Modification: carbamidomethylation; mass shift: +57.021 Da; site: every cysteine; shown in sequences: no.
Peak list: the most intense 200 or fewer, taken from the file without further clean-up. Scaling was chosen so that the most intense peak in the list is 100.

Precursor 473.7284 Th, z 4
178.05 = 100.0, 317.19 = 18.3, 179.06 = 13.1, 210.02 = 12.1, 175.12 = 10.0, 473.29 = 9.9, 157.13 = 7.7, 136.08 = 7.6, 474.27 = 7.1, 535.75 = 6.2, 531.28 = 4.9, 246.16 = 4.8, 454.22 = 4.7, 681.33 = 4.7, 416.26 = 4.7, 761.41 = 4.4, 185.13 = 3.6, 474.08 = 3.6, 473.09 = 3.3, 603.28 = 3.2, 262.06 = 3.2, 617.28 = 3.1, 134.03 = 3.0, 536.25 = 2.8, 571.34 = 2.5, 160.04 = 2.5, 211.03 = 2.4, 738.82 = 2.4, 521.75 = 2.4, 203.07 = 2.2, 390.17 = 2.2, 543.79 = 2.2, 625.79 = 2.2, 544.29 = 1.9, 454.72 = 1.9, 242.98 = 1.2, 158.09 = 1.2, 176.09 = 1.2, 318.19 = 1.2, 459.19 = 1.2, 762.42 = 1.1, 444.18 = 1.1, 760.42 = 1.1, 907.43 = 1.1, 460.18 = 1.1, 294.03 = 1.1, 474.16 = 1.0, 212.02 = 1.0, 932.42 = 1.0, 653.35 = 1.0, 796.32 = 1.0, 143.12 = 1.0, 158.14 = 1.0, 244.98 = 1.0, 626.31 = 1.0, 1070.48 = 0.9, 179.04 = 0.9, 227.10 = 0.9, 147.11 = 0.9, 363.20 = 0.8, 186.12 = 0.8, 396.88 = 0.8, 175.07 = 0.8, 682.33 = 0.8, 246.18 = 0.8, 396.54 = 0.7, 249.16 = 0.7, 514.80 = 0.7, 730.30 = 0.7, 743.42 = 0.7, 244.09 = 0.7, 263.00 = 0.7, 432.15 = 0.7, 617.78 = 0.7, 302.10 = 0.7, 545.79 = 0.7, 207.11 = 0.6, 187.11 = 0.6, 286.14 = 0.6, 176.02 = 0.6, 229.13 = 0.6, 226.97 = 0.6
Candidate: SDVGKGHPEYYQDVAAR (confidence 99%)
Monoisotopic mass: 1890.8860 Da; Matched intensity: 29%; Backbone bonds with an ion: 10 of 16; Organism: Pseudomonas aeruginosa; Precursor neutral mass: 1890.884 Da
Labelled peaks: 136.08 is Imm-Y; 158.09 is y1-NH3+; 175.07 is a2+; 175.12 is y1+; 203.07 is b2+; 229.13 is y2-NH3+; 246.16 is y2+; 286.14 is internal-DVA; 317.19 is y3+; 318.19 is y3+ 13C; 390.17 is internal-PEY; 416.26 is y4+; 454.22 is b9++; 454.72 is b9++ 13C; 531.28 is y5+; 535.75 is b10++; 536.25 is b10++ 13C; 617.28 is b11++; 617.78 is b11++ 13C; 681.33 is b7+; 682.33 is b7+ 13C; 730.30 is b13-NH3++; 738.82 is b13++; 907.43 is b9+; 1070.48 is b10+

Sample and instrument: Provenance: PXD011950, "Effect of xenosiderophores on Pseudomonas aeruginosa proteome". This sample is of Pseudomonas aeruginosa PAO1 origin. Conditions of this sample: strain: PAO1; material: cell lysate; medium: iron-starvation medium. Protein cleavage by trypsin. Acquired on Q Exactive.